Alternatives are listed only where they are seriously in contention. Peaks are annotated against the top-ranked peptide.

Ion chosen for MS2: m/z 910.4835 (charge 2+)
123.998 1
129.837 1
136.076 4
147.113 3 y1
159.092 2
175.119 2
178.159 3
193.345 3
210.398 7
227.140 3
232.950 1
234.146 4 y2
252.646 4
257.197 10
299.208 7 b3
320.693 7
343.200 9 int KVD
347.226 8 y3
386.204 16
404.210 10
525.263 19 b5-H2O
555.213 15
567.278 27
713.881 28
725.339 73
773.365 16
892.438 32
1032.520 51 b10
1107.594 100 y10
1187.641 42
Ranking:
1. AKVDEAVTAFNNNVLSK: fairly high
Mods: none
Molecular formula: C79H130N22O27
Error: +2.7 ppm
Explained intensity: 40%
Bond coverage: 6 of 16
Protein's organism: Chlamydomonas reinhardtii
Neutral mass: 1818.952 Da
Order not shown by the fragments: A1-V3, D4-V7, T8-F10, N11-V14

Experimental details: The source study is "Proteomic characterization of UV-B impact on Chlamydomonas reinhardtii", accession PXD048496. The biological source of the sample is Chlamydomonas reinhardtii. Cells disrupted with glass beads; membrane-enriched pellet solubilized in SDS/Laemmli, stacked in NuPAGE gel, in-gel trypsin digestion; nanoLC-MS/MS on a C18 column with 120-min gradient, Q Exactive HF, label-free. Sample conditions: material: cells, membrane-enriched pellet; treatment: control (UV-B blocked); time: 16 h; medium: High Salt Medium. The digest was prepared with trypsin. Measurements were performed with Q Exactive HF as the instrument.